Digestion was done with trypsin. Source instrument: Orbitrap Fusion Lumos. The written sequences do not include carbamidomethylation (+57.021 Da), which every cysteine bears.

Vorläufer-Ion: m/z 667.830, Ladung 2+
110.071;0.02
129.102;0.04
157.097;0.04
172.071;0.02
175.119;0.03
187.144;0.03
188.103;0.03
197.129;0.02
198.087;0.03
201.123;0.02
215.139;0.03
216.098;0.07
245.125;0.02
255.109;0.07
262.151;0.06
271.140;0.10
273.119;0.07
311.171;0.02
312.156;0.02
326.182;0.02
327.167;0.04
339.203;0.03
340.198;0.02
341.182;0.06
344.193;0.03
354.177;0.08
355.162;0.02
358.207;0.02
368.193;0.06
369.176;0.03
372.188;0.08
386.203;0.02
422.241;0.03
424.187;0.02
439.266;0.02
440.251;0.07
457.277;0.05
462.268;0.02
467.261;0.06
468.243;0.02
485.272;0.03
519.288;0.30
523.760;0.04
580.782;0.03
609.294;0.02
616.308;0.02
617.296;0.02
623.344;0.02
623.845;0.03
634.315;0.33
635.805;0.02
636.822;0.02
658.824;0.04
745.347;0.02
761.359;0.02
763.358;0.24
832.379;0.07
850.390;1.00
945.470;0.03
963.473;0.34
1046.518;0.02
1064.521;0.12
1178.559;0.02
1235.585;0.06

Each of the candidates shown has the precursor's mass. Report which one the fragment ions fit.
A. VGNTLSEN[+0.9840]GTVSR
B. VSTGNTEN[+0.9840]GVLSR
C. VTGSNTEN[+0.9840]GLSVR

Answer A: VGNTLSEN[+0.9840]GTVSR.

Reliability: 99%
Labelled peaks:
850.390	y(8)
963.473	y(9)
634.315	y(6)
519.288	y(5)
763.358	y(7)
1064.521	y(10)
271.140	b(3)
372.188	b(4)
354.177	b(4)-18
273.119	GNT internal
255.109	GNT-18 internal
832.379	y(8)-18
216.098	NT internal
262.151	y(2)
467.261	b(5)-18
1235.585	y(12)
457.277	a(5)
523.760	y(10)-18^2+
658.824	precursor-18^2+
129.102	a(2)
157.097	b(2)
344.193	y(3)-17
175.119	y(1)
188.103	NT-28 internal
485.272	b(5)
215.139	TL internal
580.782	y(11)-18^2+
187.144	TL-28 internal
198.087	NT-18 internal
945.470	y(9)-18
172.071	GN internal
616.308	y(6)-18
386.203	GNTL internal
201.123	LS internal
355.162	b(4)-17
1046.518	y(10)-18
245.125	y(2)-17
1178.559	y(11)
745.347	y(7)-18
462.268	y(4)
468.243	b(5)-17
609.294	y(12)-18^2+
197.129	TL-18 internal